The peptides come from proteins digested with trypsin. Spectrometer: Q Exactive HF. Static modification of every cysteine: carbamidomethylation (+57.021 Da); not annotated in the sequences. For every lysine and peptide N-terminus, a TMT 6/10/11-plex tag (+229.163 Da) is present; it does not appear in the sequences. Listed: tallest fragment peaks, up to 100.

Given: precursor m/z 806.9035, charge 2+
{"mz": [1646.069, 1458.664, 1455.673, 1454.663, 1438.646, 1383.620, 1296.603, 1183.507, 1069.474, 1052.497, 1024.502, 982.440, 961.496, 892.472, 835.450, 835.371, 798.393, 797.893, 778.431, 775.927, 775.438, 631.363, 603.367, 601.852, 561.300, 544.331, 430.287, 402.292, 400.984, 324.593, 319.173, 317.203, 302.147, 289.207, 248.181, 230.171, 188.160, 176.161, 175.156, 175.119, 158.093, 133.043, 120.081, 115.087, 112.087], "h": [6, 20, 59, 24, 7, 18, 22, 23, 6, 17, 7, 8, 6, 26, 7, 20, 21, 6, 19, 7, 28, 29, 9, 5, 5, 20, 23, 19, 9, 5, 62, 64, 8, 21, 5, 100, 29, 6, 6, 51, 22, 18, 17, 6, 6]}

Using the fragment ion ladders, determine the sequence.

Neutral precursor mass: 1611.792 Da, from m/z 806.9035 at charge 2+.

y ladder, read from the C-terminal end, beginning with water plus a proton (19.018):
y1 175.119: +156.101 = R
y3 319.173: +144.054 = possibly G + S (order not shown)
y5 561.300: +242.127 = possibly E + L/I (order not shown)
y? 835.371: +274.071 = possibly C(+57.02) + N (order not shown)
y? 982.440: +147.069 = F
y? 1069.474: +87.034 = S
y? 1183.507: +114.033 = N
y? 1296.603: +113.096 = L/I
MH+ exceeds the last y ion by 316.20, corresponding to S with the terminal +229.16

Stepping through the b ions from the N-terminus, beginning from a proton (1.007):
b1 317.203: +316.196 = S with the terminal +229.16
b2 430.287: +113.084 = L/I
b3 544.331: +114.044 = N
b4 631.363: +87.032 = S
b5 778.431: +147.068 = F
b6 835.450: +57.019 = G
b7 892.472: +57.022 = G
b8 1052.497: +160.025 = C(+57.02)

Together the steps give SLNSFGGC<gap 242.127><gap 144.054>R, with each open stretch written as its mass. Each L may be isoleucine.

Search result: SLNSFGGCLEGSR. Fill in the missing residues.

LE accounts for the 242.127 gap (calc. 242.127).
GS accounts for the 144.054 gap (calc. 144.053).
Calculated mass 1611.788 Da; observed 1611.792 Da.

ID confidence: near certain
Marked peaks:
y1 +R	175.12
y3 +GS	319.17
y5 +LE	561.30
y8 +GGC	835.37
y9 +F	982.44
y10 +S	1069.47
y11 +N	1183.51
y12 +L	1296.60
b1 +S	317.20
b2 +L	430.29
b3 +N	544.33
b4 +S	631.36
b5 +F	778.43
b6 +G	835.45
b7 +G	892.47
b8 +C	1052.50
y1-17	158.09
y3-17	302.15
a1	289.21
a2	402.29
a4	603.37
precursor-18^2	797.89
precursor-17^2	798.39
imm R-17	112.09
imm F	120.08
imm C(cam)	133.04
cleaved tag	230.17